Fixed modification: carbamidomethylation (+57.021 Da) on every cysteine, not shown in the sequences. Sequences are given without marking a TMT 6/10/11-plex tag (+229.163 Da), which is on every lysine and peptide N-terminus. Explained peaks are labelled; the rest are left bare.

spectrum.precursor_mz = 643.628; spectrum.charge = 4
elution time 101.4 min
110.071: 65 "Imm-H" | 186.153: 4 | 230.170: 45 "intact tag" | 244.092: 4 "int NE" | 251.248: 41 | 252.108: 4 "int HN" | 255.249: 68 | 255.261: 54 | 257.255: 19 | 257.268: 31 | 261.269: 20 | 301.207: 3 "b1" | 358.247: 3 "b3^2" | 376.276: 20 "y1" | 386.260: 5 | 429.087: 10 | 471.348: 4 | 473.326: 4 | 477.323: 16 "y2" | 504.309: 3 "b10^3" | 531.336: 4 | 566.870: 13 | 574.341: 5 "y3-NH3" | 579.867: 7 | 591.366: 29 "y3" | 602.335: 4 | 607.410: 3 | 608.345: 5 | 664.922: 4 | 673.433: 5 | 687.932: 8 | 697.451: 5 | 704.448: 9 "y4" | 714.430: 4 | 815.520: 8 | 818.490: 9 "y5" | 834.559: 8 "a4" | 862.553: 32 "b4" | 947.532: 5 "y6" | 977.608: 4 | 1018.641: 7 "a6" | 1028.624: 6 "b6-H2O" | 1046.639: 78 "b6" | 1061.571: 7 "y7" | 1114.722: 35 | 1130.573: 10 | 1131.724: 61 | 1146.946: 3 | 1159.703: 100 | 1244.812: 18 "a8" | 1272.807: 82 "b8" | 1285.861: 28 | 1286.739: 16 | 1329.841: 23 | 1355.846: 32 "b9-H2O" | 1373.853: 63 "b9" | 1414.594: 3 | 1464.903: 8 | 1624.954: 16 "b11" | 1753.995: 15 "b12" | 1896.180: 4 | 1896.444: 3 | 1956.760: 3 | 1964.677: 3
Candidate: AGKFPSLLTHNENLNTK
Est. probability: 0.99
Other contenders: none in contention
PTMs: only the fixed ones
Chemical formula: C107[13C]12H194N27[15N]3O32
Calculated mass: 2570.4789 Da
Protein: Ribosomal protein (A0A3Q2CH23)
Position in protein: 130-146
Organism: Cyprinodon variegatus
Measured neutral mass: 2570.483 Da
Residues the ladder does not order: G2-K3, P5-S6

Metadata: The sample is from Cyprinodon variegatus. Recorded for this sample: run type: fraction series; material: liver; sex: male; TMT mix: 5 ethinyl estradiol 100 ng/L pools and 5 solvent control (DMSO) pools; time: 7 days exposure. Peptides were generated by digestion with trypsin. Acquired on LTQ Orbitrap Elite.